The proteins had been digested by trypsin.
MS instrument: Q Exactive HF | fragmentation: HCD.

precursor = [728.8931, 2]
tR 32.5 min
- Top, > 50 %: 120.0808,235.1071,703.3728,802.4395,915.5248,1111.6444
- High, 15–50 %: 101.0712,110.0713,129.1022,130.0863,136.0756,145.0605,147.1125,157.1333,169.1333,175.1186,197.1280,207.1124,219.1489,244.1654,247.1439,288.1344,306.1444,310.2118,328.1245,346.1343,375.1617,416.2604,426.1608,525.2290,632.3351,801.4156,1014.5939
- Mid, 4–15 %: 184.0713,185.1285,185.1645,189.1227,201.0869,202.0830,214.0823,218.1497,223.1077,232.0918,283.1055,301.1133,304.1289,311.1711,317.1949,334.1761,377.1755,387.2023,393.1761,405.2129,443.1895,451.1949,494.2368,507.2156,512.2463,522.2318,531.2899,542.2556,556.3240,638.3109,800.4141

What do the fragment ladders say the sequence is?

The precursor appears at m/z 728.8931 with charge 2+; its neutral mass is 1455.772 Da.

Beginning at water plus a proton (19.018), read the y ions from the C-terminus:
y1 175.1186: +156.1008 = R
y3 317.1949: +142.0763 = perhaps A + A
y4 416.2604: +99.0655 = V
y5 531.2899: +115.0295 = D
y6 632.3351: +101.0452 = T
y7 703.3728: +71.0377 = A
y8 802.4395: +99.0667 = V
y9 915.5248: +113.0853 = L/I
y10 1014.5939: +99.0691 = V
y11 1111.6444: +97.0505 = P
Gap from the last y ion to MH+: 345.13 = a gap (residues unknown)

b ions, from the N-terminus, starting at a proton (1.007):
b2 145.0605: +144.0532 = a gap (could be G + S, in either order)
b3 232.0918: +87.0313 = S
b4 346.1343: +114.0425 = N
b5 443.1895: +97.0552 = P
b6 542.2556: +99.0661 = V

Sequence with mass gaps: [144.0532]SNPVLVATDV[142.0763]R. Mass does not tell L from I, so L stands for either.

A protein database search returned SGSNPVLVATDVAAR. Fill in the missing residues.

144.0532 Da is SG, whose residues add up to 144.053.
142.0763 Da is AA, whose residues add up to 142.074.
Calculated mass 1455.768 Da; observed 1455.772 Da.

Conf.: 0.99
Matched peaks: y9 = 915.5248; y8 = 802.4395; y7 = 703.3728; y11 = 1111.6444; int PV-CO = 169.1333; int PV = 197.1280; y4 = 416.2604; y1 = 175.1186; y6 = 632.3351; int PVL = 310.2118; b2 = 145.0605; b4-H2O = 328.1245; b6-NH3 = 525.2290; b5-NH3 = 426.1608; y10 = 1014.5939; b4 = 346.1343; b3-H2O = 214.0823; int SN = 202.0830; y11^2 = 556.3240; b3 = 232.0918; int NPV = 311.1711; b5 = 443.1895; int SN-H2O = 184.0713; y5 = 531.2899; b7-NH3 = 638.3109; b6 = 542.2556; y3 = 317.1949